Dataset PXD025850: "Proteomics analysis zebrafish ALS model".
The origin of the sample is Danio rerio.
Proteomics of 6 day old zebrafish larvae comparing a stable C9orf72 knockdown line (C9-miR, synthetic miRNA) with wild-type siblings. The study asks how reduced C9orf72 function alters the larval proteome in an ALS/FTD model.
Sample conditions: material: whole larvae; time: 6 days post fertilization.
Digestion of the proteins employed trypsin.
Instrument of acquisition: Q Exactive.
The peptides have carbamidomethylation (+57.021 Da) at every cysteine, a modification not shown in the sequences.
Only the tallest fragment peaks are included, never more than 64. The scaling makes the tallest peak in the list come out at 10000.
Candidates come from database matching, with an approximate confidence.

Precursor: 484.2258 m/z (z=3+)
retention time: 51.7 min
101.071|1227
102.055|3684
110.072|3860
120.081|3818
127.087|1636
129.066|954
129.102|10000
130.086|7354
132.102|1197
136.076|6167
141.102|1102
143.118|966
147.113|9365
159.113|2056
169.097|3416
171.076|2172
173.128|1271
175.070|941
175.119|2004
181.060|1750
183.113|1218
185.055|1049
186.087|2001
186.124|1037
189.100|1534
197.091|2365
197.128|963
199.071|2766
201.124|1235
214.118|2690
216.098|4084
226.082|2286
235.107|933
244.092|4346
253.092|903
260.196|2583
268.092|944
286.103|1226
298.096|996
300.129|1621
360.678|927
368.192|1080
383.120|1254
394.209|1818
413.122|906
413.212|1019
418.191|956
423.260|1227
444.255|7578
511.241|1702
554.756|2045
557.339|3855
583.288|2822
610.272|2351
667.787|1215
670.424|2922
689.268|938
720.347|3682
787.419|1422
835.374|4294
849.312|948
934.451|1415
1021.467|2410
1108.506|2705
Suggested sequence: VNESSVDHCYLK
P(correct): 99%
Modifications: only the fixed ones
Theoretical neutral mass: 1449.6558 Da
Mass error: -0.2 ppm
Bonds covered: 10 of 11
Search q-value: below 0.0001
From protein: Myomesin-2 isoform X1 (myom2b, A0AC58H3X5)
Peak identities:
101.071|1227 unassigned
102.055|3684 immonium E
110.072|3860 immonium H
120.081|3818 unassigned
127.087|1636 unassigned
129.066|954 unassigned
129.102|10000 y1-H2O
130.086|7354 y1-NH3
132.102|1197 unassigned
136.076|6167 immonium Y
141.102|1102 unassigned
143.118|966 unassigned
147.113|9365 y1
159.113|2056 unassigned
169.097|3416 unassigned
171.076|2172 unassigned
173.128|1271 unassigned
175.070|941 internal-SS
175.119|2004 unassigned
181.060|1750 unassigned
183.113|1218 unassigned
185.055|1049 unassigned
186.087|2001 unassigned
186.124|1037 a2
189.100|1534 unassigned
197.091|2365 b2-NH3
197.128|963 unassigned
199.071|2766 unassigned
201.124|1235 unassigned
214.118|2690 b2
216.098|4084 internal-NE-CO
226.082|2286 internal-NE-H2O
235.107|933 unassigned
244.092|4346 internal-NE
253.092|903 internal-DH
260.196|2583 y2
268.092|944 unassigned
286.103|1226 unassigned
298.096|996 internal-HC
300.129|1621 unassigned
360.678|927 y5 2+
368.192|1080 unassigned
383.120|1254 unassigned
394.209|1818 unassigned
413.122|906 internal-DHC
413.212|1019 unassigned
418.191|956 y6 2+
423.260|1227 y3
444.255|7578 unassigned
511.241|1702 y8 2+
554.756|2045 y9 2+
557.339|3855 unassigned
583.288|2822 y4
610.272|2351 y10-H2O 2+
667.787|1215 y11-NH3 2+
670.424|2922 unassigned
689.268|938 unassigned
720.347|3682 y5
787.419|1422 unassigned
835.374|4294 y6
849.312|948 unassigned
934.451|1415 y7
1021.467|2410 y8
1108.506|2705 y9